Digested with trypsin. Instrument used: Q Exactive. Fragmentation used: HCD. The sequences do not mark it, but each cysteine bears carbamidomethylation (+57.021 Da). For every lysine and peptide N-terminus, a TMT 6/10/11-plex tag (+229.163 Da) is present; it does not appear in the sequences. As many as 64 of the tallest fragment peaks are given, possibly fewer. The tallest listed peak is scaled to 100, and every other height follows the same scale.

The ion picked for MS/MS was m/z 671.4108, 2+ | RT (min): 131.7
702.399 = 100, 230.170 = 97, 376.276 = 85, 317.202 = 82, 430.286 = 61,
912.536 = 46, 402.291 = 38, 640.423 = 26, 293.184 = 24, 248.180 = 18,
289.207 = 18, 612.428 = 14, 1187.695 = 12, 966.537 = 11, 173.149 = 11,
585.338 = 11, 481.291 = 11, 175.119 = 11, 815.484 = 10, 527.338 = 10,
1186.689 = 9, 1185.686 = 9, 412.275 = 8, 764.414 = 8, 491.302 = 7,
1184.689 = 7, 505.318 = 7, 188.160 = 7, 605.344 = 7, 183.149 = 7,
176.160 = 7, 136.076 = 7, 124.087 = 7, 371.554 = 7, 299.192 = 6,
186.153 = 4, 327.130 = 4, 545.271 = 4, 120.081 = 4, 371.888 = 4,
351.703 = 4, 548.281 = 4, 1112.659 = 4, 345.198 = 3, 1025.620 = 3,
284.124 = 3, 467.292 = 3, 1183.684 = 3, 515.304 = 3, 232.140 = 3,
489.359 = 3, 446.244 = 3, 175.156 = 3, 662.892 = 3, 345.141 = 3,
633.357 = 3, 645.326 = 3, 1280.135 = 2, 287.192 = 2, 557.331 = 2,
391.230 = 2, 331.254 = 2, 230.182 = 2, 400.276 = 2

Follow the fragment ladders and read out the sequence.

The neutral mass of the precursor (m/z 671.4108, 2+) is 1340.807 Da.

Series: y; read from: C-terminus; start: water plus a proton (19.018):
y1 376.276: +357.258 = K(+229.16)
y2 491.302: +115.026 = D
y3 605.344: +114.042 = N
y4 702.399: +97.055 = P
y5 815.484: +113.085 = L/I
y6 912.536: +97.052 = P
y7 1025.620: +113.084 = L/I
Last y ion to whole peptide (MH+): 316.19 = S with the terminal +229.16

b series from the N-terminal end, starting value H+ (1.007):
b1 317.202: +316.195 = S with the terminal +229.16
b2 430.286: +113.084 = L/I
b3 527.338: +97.052 = P
b4 640.423: +113.085 = L/I
b ion 966.537: +326.114 = a gap consistent with Y + Y
Final b -> MH+ less water: 357.27 = K(+229.16)

With a calculated mass of 1340.807 Da, SLPLPNDK is the matched peptide. The masses do not tell L from I, so that choice is not read from the ladders.

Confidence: very strong
Explained peaks:
702.399 y4
230.170 intact tag
376.276 y1
317.202 b1
430.286 b2
912.536 y6
402.291 a2
640.423 b4
289.207 a1
612.428 a4
966.537 b7
815.484 y5
527.338 b3
412.275 b2-H2O
491.302 y2
605.344 y3
327.130 int. PND
351.703 y4^2
1025.620 y7
662.892 precursor-NH3^2